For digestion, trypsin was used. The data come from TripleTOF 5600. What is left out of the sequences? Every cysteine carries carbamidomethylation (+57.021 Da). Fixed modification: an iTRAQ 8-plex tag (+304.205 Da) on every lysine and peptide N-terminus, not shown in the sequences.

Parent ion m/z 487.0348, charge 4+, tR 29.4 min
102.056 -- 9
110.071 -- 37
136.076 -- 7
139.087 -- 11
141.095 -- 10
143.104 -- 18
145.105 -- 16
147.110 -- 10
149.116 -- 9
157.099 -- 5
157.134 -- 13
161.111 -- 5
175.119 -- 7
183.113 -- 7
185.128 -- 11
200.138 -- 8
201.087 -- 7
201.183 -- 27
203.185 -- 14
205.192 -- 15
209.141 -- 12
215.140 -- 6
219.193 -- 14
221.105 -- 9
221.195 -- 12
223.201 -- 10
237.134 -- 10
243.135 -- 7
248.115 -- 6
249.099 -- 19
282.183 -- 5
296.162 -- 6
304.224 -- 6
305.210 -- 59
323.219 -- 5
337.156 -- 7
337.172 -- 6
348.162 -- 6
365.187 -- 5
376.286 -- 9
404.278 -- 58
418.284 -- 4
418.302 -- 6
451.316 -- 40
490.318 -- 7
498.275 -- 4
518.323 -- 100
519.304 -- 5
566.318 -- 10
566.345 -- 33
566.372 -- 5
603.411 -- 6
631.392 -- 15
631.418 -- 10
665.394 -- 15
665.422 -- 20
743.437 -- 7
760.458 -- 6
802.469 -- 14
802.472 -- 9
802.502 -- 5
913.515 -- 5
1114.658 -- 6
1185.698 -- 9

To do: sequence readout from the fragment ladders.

Given a precursor m/z of 487.0348 and a charge of 4+, the neutral mass equals 1944.110 Da.

y ladder, read from the C-terminal end, beginning with water plus a proton (19.018):
y1 451.316: +432.298 = K(+304.21)
y2 566.345: +115.029 = D
y3 665.422: +99.077 = V
y4 802.472: +137.050 = H
y ion 1114.658: +312.186 = a gap consistent with R + R
y ion 1185.698: +71.040 = A
Subtract the last y ion from the whole peptide (MH+): 759.42 = a gap, not read here

b series, read from the N-terminus, beginning at a proton (1.007):
b1 404.278: +403.271 = V with the terminal +304.21
b2 518.323: +114.045 = N
b3 631.418: +113.095 = L/I
b4 760.458: +129.040 = E

Partial sequence: VNLEA<gap 312.186>HVDK. Read L as L or I.

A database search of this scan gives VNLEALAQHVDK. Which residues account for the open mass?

The gap of 312.186 is LAQ, calculated 312.180.
Calculated mass 1944.125 Da; observed 1944.110 Da.

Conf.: 99%
Fragment matches: 102.056 = E immonium; 110.071 = H immonium; 157.134 = int. AL-CO; 185.128 = int. AL; 201.087 = int. EA; 209.141 = int. HV-CO; 215.140 = int. LE-CO; 237.134 = int. HV; 243.135 = int. LE; 376.286 = a1; 404.278 = b1; 451.316 = y1; 518.323 = b2; 566.345 = y2; 603.411 = a3; 631.418 = b3; 665.422 = y3; 743.437 = b4-NH3; 760.458 = b4; 802.472 = y4; 913.515 = y5-NH3; 1114.658 = y7; 1185.698 = y8